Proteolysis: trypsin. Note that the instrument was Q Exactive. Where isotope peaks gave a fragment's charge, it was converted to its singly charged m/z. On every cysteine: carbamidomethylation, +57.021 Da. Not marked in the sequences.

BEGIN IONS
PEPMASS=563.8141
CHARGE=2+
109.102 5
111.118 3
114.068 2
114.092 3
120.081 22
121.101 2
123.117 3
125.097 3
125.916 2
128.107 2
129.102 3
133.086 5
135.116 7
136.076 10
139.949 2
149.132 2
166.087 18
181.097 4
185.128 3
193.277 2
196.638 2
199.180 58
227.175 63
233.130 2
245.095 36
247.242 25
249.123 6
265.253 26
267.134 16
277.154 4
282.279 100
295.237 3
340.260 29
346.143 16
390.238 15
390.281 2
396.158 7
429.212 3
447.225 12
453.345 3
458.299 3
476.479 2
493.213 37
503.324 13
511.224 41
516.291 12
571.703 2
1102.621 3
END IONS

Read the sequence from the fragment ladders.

Precursor at m/z 563.8141 and 2+, hence neutral mass 1125.614 Da.

The y ions, taken from the C-terminus, build up from water plus a proton (19.018):
y1 166.087: +147.069 = F
y2 267.134: +101.047 = T
y4 511.224: +244.090 = possibly M(+15.99) + P (order not shown)
Taking the last y ion from MH+ leaves 615.40 = a gap, left open

b ions: N-terminus first, starting mass one proton (1.007):
b2 227.175: +226.168 = a gap consistent with L/I + L/I
b3 340.260: +113.085 = L/I
b4 453.345: +113.085 = L/I

Joining the ladders at b 453.345 and y 511.224: 163.06 = Y

These steps get as far as <gap 226.168>LLY<gap 244.090>TF, leaving the gaps open. Mass does not tell L from I, so L stands for either.

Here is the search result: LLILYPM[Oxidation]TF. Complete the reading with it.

LL weighs 226.168, for the gap of 226.168.
PM[Oxidation] weighs 244.088, for the gap of 244.090.
Peptide mass: 1125.614 Da (calculated).

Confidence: 99%
Peak labels: 120.081 = immonium F, 136.076 = immonium Y, 166.087 = y1, 199.180 = a2, 227.175 = b2, 245.095 = int(PM[Oxidation]), 249.123 = y2-H2O, 267.134 = y2, 277.154 = int(LY), 340.260 = b3, 346.143 = int(PM[Oxidation]T), 390.238 = int(ILY), 396.158 = y3-H2O, 447.225 = y4-CH4SO, 453.345 = b4, 493.213 = y4-H2O, 503.324 = int(LILY), 511.224 = y4